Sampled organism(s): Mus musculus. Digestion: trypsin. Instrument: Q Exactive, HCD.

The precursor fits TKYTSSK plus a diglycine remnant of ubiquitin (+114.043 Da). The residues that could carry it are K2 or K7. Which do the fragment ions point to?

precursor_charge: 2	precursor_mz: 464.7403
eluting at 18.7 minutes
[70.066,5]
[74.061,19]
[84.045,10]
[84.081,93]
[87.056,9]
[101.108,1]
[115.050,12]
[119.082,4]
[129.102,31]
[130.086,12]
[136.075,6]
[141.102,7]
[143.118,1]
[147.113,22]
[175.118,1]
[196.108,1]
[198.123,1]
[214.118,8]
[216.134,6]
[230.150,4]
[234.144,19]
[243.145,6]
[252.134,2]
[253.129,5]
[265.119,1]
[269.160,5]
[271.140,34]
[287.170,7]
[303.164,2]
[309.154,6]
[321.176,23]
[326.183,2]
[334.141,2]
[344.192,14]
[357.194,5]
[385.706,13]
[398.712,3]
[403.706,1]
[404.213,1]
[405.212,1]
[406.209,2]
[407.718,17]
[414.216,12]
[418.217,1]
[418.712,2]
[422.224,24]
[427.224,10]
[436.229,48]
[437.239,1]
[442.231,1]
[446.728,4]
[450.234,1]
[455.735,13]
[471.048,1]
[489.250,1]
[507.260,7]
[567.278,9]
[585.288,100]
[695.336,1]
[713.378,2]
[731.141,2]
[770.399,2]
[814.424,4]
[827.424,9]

Supporting ion data: y3 at 321.176, y4 at 422.224 and y5 at 585.288. Fit: K2, not K7. The modification is placed on K2, which gives TK(+114.04)YTSSK.

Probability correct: 99%
Peak assignments: y5 (585.288); imm K-NH3 (84.081); y1-H2O (129.102); y4 (422.224); y3 (321.176); y1 (147.113); y2 (234.144); a1 (74.061); b2 (344.192); p-H2O++ (455.735); y6++ (414.216); y1-NH3 (130.086); y6 (827.424); y5-H2O (567.278); b3 (507.260); y2-H2O (216.134); imm Y (136.075); y3-H2O (303.164); int. K(+114.04)Y (406.209); b2-H2O (326.183); y6-H2O++ (405.212); int. YT (265.119); y4-H2O (404.213); b5 (695.336); imm K (101.108); b3-H2O (489.250)